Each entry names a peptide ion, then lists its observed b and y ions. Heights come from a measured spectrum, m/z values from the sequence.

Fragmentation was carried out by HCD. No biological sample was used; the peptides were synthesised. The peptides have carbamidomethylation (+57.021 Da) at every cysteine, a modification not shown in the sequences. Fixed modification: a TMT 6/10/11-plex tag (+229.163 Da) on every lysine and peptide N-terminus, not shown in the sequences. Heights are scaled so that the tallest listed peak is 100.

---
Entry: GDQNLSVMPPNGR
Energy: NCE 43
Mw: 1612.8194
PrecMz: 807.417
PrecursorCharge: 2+
Mz: [175.119, 232.140, 287.192, 402.219, 443.236, 530.277, 540.289, 644.320, 671.329, 757.404, 844.436, 857.430, 943.505, 1074.545, 1084.557, 1212.615]
rel: [39, 15, 22, 100, 21, 26, 96, 86, 28, 33, 80, 23, 41, 14, 10, 23]
label: ["y1", "y2", "b1", "b2", "y4", "b3", "y5", "b4", "y6", "b5", "b6", "y8", "b7", "b8", "y10", "y11"]

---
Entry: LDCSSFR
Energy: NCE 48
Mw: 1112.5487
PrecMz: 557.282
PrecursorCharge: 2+
Mz: [175.119, 322.187, 343.254, 409.219, 458.281, 496.251, 618.312, 656.282, 705.344, 771.309, 792.376]
rel: [100, 10, 29, 7, 66, 7, 18, 31, 13, 6, 4]
label: ["y1", "y2", "b1", "y3", "b2", "y4", "b3", "y5", "b4", "y6", "b5"]

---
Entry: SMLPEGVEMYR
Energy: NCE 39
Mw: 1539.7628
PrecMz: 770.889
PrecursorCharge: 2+
Mz: [175.119, 317.202, 338.182, 448.243, 469.223, 490.729, 561.327, 598.265, 658.380, 697.334, 754.355, 787.422, 844.444, 883.398, 943.512, 980.451, 1072.555, 1093.535, 1203.595, 1224.575, 1366.658]
rel: [52, 56, 9, 100, 37, 3, 93, 6, 1, 2, 45, 18, 40, 7, 16, 79, 26, 17, 7, 15, 8]
label: ["y1", "b1", "y2", "b2", "y3", "y8(2+)", "b3", "y4", "b4", "y5", "y6", "b5", "b6", "y7", "b7", "y8", "b8", "y9", "b9", "y10", "b10"]

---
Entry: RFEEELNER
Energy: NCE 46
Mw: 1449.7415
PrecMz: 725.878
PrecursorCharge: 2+
Mz: [175.119, 304.162, 386.271, 396.216, 418.204, 460.737, 531.289, 533.340, 574.301, 660.331, 662.382, 789.374, 791.425, 918.416, 920.468, 1033.552, 1065.485, 1147.594]
rel: [100, 15, 19, 18, 7, 26, 21, 3, 3, 12, 13, 11, 16, 8, 19, 4, 10, 4]
label: ["y1", "y2", "b1", "b4(2+)", "y3", "b5(2+)", "y4", "b2", "b7(2+)", "y5", "b3", "y6", "b4", "y7", "b5", "b6", "y8", "b7"]

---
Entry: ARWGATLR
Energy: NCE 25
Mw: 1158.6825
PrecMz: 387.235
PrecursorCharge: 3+
Mz: [175.119, 195.129, 229.158, 230.648, 259.158, 288.203, 301.207, 322.198, 350.708, 352.198, 386.227, 389.251, 430.248, 436.751, 460.288, 493.293, 517.309, 703.389, 872.494]
rel: [100, 6, 76, 4, 1, 17, 9, 6, 6, 3, 13, 54, 4, 90, 43, 81, 69, 34, 10]
label: ["y1", "y3(2+)", "b2(2+)", "y4(2+)", "y5(2+)", "y2", "b1", "b3(2+)", "b4(2+)", "y6(2+)", "b5(2+)", "y3", "y7(2+)", "b6(2+)", "y4", "b7(2+)", "y5", "y6", "b6"]

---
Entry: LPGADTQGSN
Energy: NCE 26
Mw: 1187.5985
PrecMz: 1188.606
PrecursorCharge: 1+
Mz: [343.254, 440.307, 497.328, 506.221, 568.366, 683.393, 784.440, 846.359, 912.499, 969.520, 1056.552]
rel: [23, 3, 2, 2, 5, 36, 7, 100, 16, 8, 15]
label: ["b1", "b2", "b3", "y5", "b4", "b5", "b6", "y9", "b7", "b8", "b9"]

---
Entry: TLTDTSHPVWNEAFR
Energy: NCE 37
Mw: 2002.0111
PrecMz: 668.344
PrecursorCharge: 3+
Mz: [175.119, 322.187, 331.218, 393.224, 444.302, 493.261, 509.759, 522.267, 541.788, 545.350, 578.288, 591.322, 636.310, 660.377, 684.361, 741.383, 761.424, 805.904, 822.389, 848.456, 921.458, 985.515, 1018.510, 1155.569, 1181.636]
rel: [19, 4, 13, 15, 15, 10, 7, 7, 2, 12, 2, 4, 18, 65, 1, 2, 39, 2, 62, 68, 26, 8, 100, 2, 1]
label: ["y1", "y2", "b1", "y3", "b2", "b7(2+)", "y8(2+)", "y4", "b8(2+)", "b3", "y9(2+)", "b9(2+)", "y5", "b4", "b10(2+)", "b11(2+)", "b5", "b12(2+)", "y6", "b6", "y7", "b7", "y8", "y9", "b9"]

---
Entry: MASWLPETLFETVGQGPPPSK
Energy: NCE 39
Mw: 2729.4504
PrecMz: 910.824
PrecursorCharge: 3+
Mz: [280.684, 329.210, 361.211, 376.276, 377.737, 432.248, 463.308, 519.280, 560.361, 657.413, 705.359, 754.466, 811.488, 818.443, 939.546, 996.568, 1044.539, 1095.636, 1145.586, 1258.670, 1405.739, 1534.781]
rel: [9, 32, 6, 18, 20, 8, 9, 14, 42, 54, 34, 45, 34, 100, 1, 12, 8, 2, 9, 8, 2, 2]
label: ["y3(2+)", "y4(2+)", "b1", "y1", "y5(2+)", "b2", "y2", "b3", "y3", "y4", "b4", "y5", "y6", "b5", "y7", "y8", "b7", "y9", "b8", "b9", "b10", "b11"]

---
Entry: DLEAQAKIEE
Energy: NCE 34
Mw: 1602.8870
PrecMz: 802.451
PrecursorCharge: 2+
Mz: [148.060, 345.197, 458.281, 509.293, 587.324, 607.861, 630.356, 658.361, 664.403, 728.924, 747.445, 786.419, 818.482, 857.457, 946.541, 1017.578, 1146.620, 1259.704]
rel: [2, 100, 30, 3, 60, 77, 10, 37, 41, 49, 22, 48, 24, 32, 13, 26, 11, 15]
label: ["y1", "b1", "b2", "y7(2+)", "b3", "b7(2+)", "y9(2+)", "b4", "b8(2+)", "b9(2+)", "y4", "b5", "y5", "b6", "y6", "y7", "y8", "y9"]

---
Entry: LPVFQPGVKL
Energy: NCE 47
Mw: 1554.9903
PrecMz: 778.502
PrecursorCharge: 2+
Mz: [343.254, 440.307, 489.360, 539.375, 588.428, 645.450, 686.444, 742.502, 814.502, 870.561, 1017.629]
rel: [100, 18, 29, 17, 6, 10, 8, 47, 4, 1, 2]
label: ["b1", "b2", "y2", "b3", "y3", "y4", "b4", "y5", "b5", "y6", "y7"]

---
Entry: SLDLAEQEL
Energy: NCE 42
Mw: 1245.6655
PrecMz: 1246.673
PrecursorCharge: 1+
Mz: [317.202, 430.286, 545.313, 658.397, 729.434, 858.477]
rel: [28, 11, 100, 16, 8, 3]
label: ["b1", "b2", "b3", "b4", "b5", "b6"]

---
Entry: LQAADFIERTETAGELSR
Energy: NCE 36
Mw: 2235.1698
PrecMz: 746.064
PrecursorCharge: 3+
Mz: [175.119, 343.254, 375.235, 471.313, 542.350, 560.291, 561.299, 613.387, 632.336, 728.414, 733.384, 754.889, 862.427, 875.482, 931.478, 963.474, 1031.536, 1117.609]
rel: [64, 36, 29, 21, 14, 21, 21, 7, 14, 100, 36, 50, 14, 29, 14, 21, 14, 7]
label: ["y1", "b1", "y3", "b2", "b3", "y10(2+)", "y5", "b4", "y6", "b5", "y7", "y13(2+)", "y8", "b6", "b15(2+)", "y9", "b17(2+)", "b8"]

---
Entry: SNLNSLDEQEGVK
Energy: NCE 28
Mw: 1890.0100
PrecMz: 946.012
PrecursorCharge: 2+
Mz: [317.202, 376.276, 431.245, 475.344, 532.366, 544.329, 658.372, 661.408, 745.404, 787.915, 789.467, 858.488, 918.509, 973.515, 1033.536, 1102.558, 1146.620, 1230.616, 1233.652, 1347.695, 1359.659, 1416.680, 1460.779, 1515.749, 1574.822]
rel: [19, 100, 21, 12, 74, 32, 30, 19, 15, 1, 21, 21, 70, 68, 19, 16, 9, 8, 11, 13, 18, 5, 3, 12, 3]
label: ["b1", "y1", "b2", "y2", "y3", "b3", "b4", "y4", "b5", "y12(2+)", "y5", "b6", "y6", "b7", "y7", "b8", "y8", "b9", "y9", "y10", "b10", "b11", "y11", "b12", "y12"]

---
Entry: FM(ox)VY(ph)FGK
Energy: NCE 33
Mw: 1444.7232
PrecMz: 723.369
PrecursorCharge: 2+
Mz: [376.276, 377.239, 433.297, 524.274, 580.366, 623.342, 823.395, 866.372, 922.464, 1013.440, 1069.499, 1070.462]
rel: [29, 100, 35, 29, 34, 13, 41, 9, 36, 5, 16, 8]
label: ["y1", "b1", "y2", "b2", "y3", "b3", "y4", "b4", "y5", "b5", "y6", "b6"]